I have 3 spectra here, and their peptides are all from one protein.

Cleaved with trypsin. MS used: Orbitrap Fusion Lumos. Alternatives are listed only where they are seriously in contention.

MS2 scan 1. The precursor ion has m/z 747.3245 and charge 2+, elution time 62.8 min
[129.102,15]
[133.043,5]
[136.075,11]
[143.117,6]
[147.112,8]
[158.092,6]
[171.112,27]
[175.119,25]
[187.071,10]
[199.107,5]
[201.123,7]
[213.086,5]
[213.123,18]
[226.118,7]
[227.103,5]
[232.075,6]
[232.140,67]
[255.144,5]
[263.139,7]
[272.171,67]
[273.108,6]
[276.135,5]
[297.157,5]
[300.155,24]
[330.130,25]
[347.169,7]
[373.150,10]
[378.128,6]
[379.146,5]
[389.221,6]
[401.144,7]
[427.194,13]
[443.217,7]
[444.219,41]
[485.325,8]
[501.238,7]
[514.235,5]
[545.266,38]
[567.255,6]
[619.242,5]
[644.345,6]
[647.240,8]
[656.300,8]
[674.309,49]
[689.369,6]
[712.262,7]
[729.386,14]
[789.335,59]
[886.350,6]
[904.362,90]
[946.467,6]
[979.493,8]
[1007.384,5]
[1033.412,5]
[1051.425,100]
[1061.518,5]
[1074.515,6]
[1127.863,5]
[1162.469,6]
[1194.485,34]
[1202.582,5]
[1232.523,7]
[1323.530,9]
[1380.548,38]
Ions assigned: [(175.12, "y1"), (232.14, "y2"), (347.17, "y3"), (444.22, "y4"), (545.27, "y5"), (674.31, "y6"), (789.34, "y7"), (904.36, "y8"), (1051.43, "y9"), (1194.49, "y10"), (1323.53, "y11"), (1380.55, "y12"), (171.11, "b2"), (300.16, "b3"), (443.22, "b4"), (158.09, "y1-NH3"), (427.19, "y4-NH3"), (656.30, "y6-H2O"), (886.35, "y8-H2O"), (1033.41, "y9-H2O"), (143.12, "a2"), (187.07, "GE internal"), (199.11, "TP internal"), (213.09, "PD internal"), (273.11, "EE(me) internal"), (330.13, "GEE(me) internal"), (378.13, "FDD internal")]
Assignment: IGEE(me)FDDETPDGR - 90%

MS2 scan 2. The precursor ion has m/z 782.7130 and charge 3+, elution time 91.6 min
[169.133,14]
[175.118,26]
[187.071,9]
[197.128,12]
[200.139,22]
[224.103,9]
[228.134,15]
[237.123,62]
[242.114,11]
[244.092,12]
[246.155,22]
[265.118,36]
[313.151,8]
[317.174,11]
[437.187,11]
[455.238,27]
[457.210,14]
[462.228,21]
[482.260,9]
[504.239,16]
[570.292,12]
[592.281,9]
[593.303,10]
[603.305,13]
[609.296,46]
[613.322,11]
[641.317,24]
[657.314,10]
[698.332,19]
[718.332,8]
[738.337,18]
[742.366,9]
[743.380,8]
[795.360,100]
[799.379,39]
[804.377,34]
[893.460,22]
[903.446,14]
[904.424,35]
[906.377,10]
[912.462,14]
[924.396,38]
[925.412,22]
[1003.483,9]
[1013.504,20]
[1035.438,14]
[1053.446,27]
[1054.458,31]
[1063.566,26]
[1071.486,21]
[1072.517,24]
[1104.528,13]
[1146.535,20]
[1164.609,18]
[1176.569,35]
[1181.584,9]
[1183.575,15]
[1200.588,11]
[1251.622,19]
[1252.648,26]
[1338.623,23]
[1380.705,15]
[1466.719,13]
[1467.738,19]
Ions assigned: [(482.26, "y4"), (698.33, "y6"), (799.38, "y7"), (912.46, "y8"), (1013.50, "y9"), (1176.57, "y10"), (197.13, "b2"), (457.21, "b4"), (570.29, "b5"), (1071.49, "b10"), (1054.46, "b10-NH3"), (169.13, "a2")]
Assignment: PVMELSENNGVYTLTSESTFK - 99%

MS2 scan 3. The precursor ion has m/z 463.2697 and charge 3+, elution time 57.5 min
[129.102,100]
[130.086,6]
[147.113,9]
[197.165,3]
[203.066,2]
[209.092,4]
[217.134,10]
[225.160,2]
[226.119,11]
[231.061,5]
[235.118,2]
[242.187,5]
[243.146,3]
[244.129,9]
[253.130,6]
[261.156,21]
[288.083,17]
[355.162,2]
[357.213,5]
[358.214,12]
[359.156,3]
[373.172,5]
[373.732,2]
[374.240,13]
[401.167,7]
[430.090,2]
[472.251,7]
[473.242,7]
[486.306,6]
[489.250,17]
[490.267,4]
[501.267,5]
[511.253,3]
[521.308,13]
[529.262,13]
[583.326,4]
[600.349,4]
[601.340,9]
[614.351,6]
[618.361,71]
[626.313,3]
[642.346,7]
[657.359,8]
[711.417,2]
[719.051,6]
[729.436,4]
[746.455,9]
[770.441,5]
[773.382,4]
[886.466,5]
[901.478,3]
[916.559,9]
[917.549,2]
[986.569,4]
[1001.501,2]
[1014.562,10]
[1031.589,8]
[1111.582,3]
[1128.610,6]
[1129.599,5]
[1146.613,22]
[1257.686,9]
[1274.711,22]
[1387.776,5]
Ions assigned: [(147.11, "y1"), (261.16, "y2"), (374.24, "y3"), (521.31, "y4"), (618.36, "y5"), (746.46, "y6"), (373.73, "y6++"), (916.56, "y8"), (1031.59, "y9"), (1146.61, "y10"), (1274.71, "y11"), (242.19, "b2"), (357.21, "b3"), (529.26, "b5"), (642.35, "b6"), (770.44, "b7"), (1014.56, "b9"), (129.10, "y1-H2O"), (130.09, "y1-NH3"), (243.15, "y2-H2O"), (244.13, "y2-NH3"), (601.34, "y5-NH3"), (729.44, "y6-NH3"), (1128.61, "y10-H2O"), (1129.60, "y10-NH3"), (1257.69, "y11-NH3"), (225.16, "b2-NH3"), (511.25, "b5-H2O"), (501.27, "a5"), (614.35, "a6"), (986.57, "a9"), (203.07, "DD-CO internal"), (231.06, "DD internal"), (288.08, "DDG internal"), (358.21, "PFL internal"), (359.16, "KDD internal"), (401.17, "DDGL internal"), (486.31, "LKPF internal")]
Assignment: LKDDGLKPFLNK - 99%

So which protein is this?
Fatty acid-binding protein, muscle (g.19234, A0A1B6FBH7, Cuerna arida).

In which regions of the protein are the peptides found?
LKDDGLKPFLNK (29-40), PVMELSENNGVYTLTSESTFK (73-93), IGEEFDDETPDGR (101-113).

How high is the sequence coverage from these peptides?
That is 46 of 165 residues, so 28%.